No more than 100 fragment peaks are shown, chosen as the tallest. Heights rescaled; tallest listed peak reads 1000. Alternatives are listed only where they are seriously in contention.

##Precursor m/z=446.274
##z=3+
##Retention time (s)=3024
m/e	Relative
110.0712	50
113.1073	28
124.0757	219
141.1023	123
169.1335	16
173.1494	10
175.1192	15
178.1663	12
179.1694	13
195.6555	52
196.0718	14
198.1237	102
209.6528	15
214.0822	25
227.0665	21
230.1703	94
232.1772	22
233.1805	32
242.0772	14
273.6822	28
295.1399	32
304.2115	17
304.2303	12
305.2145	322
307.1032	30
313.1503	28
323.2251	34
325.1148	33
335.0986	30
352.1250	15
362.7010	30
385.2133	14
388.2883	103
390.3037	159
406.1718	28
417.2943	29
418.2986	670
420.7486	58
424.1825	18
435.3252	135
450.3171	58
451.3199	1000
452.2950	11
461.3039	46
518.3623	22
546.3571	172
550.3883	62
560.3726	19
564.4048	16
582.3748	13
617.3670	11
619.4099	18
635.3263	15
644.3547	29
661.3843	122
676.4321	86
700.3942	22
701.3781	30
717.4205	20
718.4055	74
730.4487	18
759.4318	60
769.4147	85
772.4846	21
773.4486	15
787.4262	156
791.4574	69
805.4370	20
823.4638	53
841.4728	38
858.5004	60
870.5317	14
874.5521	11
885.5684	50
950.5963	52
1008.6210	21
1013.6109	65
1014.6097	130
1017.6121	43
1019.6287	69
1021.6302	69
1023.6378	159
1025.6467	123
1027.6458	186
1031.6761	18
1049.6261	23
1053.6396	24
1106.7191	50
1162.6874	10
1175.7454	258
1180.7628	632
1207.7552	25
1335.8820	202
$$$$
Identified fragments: 242.0772: int(DGS(-h2o)), 305.2145: cleaved tag, 390.3037: a1, 418.2986: b1, 451.3199: y1, 518.3623: a2, 546.3571: b2, 550.3883: y2, 619.4099: y3, 644.3547: b3-NH3, 661.3843: b3, 676.4321: y4, 700.3942: b4-H2O, 701.3781: b4-NH3, 718.4055: b4, 759.4318: a5, 769.4147: b5-H2O, 773.4486: y5-H2O, 787.4262: b5, 791.4574: y5
Assignment: (tmtpro)-LQDGS(-h2o)VK(tmtpro) [probable, 90%]
Mods: a TMTpro tag on the N-terminus, dehydration on S5 and a TMTpro tag on K7; Molecular formula: C47[13C]14H103N11[15N]4O17; Calculated mass: 1335.8007 Da; Explained intensity: 43%; Backbone bonds with an ion: 6 of 6; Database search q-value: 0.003; Protein: Protein-L-isoaspartate(D-aspartate) O-methyltransferase (Pcmt1, P22062); Protein positions: 198-204; Species: Rattus norvegicus

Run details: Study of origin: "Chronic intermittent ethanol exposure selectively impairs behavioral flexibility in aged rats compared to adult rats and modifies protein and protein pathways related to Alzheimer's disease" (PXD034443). The biological material was derived from Rattus norvegicus. Conditions of this sample: material: hippocampus; time: young adult (8 weeks old at start); tmt mix: ethanol gavage and water gavage rats; fraction: 4. The enzyme used for digestion was trypsin. Instrument: Q Exactive HF.